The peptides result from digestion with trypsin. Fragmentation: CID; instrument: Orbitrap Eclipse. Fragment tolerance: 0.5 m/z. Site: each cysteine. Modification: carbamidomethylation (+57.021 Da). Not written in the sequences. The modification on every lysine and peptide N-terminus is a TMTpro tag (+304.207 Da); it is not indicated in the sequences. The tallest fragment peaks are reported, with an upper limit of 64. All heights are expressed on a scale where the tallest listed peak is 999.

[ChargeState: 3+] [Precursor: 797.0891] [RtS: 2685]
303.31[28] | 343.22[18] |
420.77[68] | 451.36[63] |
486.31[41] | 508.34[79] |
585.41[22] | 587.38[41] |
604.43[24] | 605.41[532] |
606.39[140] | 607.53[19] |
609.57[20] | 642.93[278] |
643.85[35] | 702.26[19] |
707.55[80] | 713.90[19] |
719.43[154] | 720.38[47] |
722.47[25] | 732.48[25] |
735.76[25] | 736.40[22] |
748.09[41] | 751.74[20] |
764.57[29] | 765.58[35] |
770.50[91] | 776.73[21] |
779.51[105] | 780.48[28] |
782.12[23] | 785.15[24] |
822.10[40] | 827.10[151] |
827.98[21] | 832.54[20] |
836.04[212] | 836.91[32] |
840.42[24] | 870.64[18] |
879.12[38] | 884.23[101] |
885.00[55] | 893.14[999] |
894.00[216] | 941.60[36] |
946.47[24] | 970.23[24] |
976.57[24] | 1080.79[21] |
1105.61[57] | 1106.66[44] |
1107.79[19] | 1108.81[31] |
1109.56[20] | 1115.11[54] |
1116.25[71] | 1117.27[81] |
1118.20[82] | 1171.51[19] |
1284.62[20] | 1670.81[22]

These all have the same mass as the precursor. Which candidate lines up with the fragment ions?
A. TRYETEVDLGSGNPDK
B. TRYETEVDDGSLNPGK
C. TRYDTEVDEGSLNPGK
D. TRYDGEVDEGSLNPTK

C
Totals of matched b and y ions: 3 for A, 15 for B, 21 for C and 7 for D.

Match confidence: 0.99
Matched peaks:
303.31: y3++
420.77: b4++
451.36: y1
508.34: y2
585.41: b7++
587.38: y3-H2O
605.41: y3
606.39: y3 M+1
642.93: b8++
707.55: b9++
719.43: y4
720.38: y4 M+1
735.76: b10++
770.50: b11-H2O++
779.51: b11++
827.10: b12-H2O++
832.54: y5
836.04: b12++
840.42: b4
884.23: b13-H2O++ or b13-NH3++
893.14: b13++
970.23: b15++
976.57: y7
1105.61: y8
1106.66: y8 M+1
1284.62: b8
1670.81: b12